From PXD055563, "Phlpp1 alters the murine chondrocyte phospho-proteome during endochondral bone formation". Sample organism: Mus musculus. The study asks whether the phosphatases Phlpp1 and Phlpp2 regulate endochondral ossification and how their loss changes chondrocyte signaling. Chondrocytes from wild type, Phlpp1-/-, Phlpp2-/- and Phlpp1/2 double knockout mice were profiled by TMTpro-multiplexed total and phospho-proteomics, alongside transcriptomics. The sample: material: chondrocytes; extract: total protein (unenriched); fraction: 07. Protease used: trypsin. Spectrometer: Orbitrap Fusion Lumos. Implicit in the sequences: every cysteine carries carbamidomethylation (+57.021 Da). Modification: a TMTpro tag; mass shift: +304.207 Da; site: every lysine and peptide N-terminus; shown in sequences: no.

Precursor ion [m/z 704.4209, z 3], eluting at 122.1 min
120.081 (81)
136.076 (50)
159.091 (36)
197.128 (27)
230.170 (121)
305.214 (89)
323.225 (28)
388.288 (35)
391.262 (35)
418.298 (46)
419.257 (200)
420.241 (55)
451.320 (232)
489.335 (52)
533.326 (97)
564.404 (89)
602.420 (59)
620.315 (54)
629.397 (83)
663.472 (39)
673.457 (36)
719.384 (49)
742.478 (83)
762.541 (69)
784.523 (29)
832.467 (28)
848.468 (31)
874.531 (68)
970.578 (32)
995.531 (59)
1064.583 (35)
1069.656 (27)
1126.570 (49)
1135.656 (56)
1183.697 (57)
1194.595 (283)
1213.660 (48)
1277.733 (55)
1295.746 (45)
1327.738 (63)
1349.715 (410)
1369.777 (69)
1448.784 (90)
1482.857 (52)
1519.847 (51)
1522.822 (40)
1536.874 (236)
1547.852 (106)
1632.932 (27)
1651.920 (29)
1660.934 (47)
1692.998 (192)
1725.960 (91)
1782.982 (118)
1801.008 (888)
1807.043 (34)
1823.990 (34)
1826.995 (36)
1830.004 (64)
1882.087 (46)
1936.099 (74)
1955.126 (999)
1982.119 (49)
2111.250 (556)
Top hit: NPILWNVADVVIK, carrying a sodium ion in place of a proton (+21.982 Da) at an undetermined site
ID confidence: 0.90
Species: Mus musculus; Observed mass: 2110.241 Da
Assignments:
| m/z | ion |
|---|---|
| 159.091 | immonium W |
| 305.214 | tag ion |
| 391.262 | a1 |
| 419.257 | b1 |
| 451.320 | y1 |
| 564.404 | y2 |
| 629.397 | b3 |
| 663.472 | y3 |
| 742.478 | b4 |
| 762.541 | y4 |
| 970.578 | y6 |
| 1069.656 | y7 |
| 1183.697 | y8 |
| 1349.715 | b9 |
| 1369.777 | y9 |
| 1448.784 | b10 |
| 1482.857 | y10 |
| 1547.852 | b11 |
| 1632.932 | a12 |
| 1660.934 | b12 |
| 1692.998 | y12 |
| 2111.250 | parent |